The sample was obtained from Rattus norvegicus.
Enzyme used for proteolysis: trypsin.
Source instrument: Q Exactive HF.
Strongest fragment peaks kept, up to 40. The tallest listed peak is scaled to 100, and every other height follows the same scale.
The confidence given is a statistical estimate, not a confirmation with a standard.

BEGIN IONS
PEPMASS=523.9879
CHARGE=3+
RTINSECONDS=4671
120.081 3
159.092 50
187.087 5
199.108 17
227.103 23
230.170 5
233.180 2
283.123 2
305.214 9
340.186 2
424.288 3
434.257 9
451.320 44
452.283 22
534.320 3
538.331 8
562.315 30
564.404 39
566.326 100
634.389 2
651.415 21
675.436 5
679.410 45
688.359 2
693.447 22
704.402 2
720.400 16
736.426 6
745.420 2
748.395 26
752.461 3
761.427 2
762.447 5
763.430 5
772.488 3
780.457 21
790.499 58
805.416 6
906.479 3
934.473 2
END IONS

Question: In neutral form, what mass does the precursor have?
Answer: 1568.942 Da [(m/z − 1.00728) × 3].

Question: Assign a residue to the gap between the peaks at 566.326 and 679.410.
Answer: The gap equals 113.084 and corresponds to leucine or isoleucine (L/I), which has a residue mass of 113.084.

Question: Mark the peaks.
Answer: 120.08 [imm. F], 199.11 [TP internal], 227.10 [PE internal], 305.21 [intact tag], 340.19 [PEI internal], 424.29 [a1], 451.32 [y1], 452.28 [b1], 538.33 [a2], 564.40 [y2], 566.33 [b2], 651.42 [a3], 675.44 [y3-H2O], 679.41 [b3], 693.45 [y3], 752.46 [a4], 762.45 [b4-H2O], 763.43 [b4-NH3], 772.49 [y4-H2O], 780.46 [b4], 790.50 [y4]

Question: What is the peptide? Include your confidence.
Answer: {"[TMTpro]-FNITPEIK[TMTpro]": "firm"}

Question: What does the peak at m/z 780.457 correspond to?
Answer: The signal at m/z 780.457 is annotated b4: the first 4 residues (FNIT), charge 1+.